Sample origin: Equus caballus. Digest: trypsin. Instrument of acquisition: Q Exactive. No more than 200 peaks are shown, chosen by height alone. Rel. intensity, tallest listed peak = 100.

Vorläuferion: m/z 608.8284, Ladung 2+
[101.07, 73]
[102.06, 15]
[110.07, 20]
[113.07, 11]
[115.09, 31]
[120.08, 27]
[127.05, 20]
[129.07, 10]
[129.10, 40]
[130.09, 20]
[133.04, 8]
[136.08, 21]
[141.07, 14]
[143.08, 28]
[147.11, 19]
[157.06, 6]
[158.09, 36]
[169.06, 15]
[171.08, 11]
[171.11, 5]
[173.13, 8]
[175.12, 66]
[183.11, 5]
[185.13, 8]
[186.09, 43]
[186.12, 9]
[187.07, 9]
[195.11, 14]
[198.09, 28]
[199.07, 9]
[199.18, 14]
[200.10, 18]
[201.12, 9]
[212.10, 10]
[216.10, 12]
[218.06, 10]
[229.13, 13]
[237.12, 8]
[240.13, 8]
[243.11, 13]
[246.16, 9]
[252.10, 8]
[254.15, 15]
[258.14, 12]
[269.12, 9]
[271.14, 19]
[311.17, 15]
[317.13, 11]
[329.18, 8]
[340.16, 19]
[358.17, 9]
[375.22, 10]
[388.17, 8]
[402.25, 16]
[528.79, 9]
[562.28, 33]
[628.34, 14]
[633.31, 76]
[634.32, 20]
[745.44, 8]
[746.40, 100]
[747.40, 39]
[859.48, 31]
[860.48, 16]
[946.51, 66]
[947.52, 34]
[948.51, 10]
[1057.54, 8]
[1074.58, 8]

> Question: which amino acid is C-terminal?
That is arginine (R).

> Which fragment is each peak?
- y1 +R, 175.12
- y2 +A, 246.16
- y4 +GV, 402.25
- y5 +C(cam), 562.28
- y6 +A, 633.31
- y7 +L, 746.40
- y8 +L, 859.48
- y9 +S, 946.51
- y10 +Q, 1074.58
- b2 +AA, 143.08
- b3 +Q, 271.14
- b4 +S, 358.17
- y1-NH3, 158.09
- y2-NH3, 229.13
- y10-NH3, 1057.54
- y10-H2O++, 528.79
- b4-H2O, 340.16
- a2, 115.09
- int(VA), 171.11
- int(SL-CO), 173.13
- int(SL-H2O), 183.11
- int(LA), 185.13
- int(QS-H2O), 198.09
- int(AQ), 200.10
- int(SL), 201.12
- int(QS), 216.10
- int(C(cam)G), 218.06
- int(QSL-H2O), 311.17
- int(C(cam)GV), 317.13
- int(QSL), 329.18
- int(AC(cam)GV), 388.17
- Q immonium, 101.07
- C(cam) immonium, 133.04
- y6 isotope, 634.32
- y7 isotope, 747.40
- y8 isotope, 860.48
- y9 isotope, 947.52
- y9 2nd isotope, 948.51

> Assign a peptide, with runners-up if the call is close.
AAQSLLAC(cam)GVAR
Conf.: 0.99

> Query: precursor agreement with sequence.
Against the calculated m/z of 608.8270, the error is +2.3 ppm.

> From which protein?
Peptidoglycan recognition protein 1 (LOC100071039, A0A5F5Q2T7), residues 145 to 156; it is shared, with other genes numbering 1.

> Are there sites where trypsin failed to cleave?
The peptide contains none.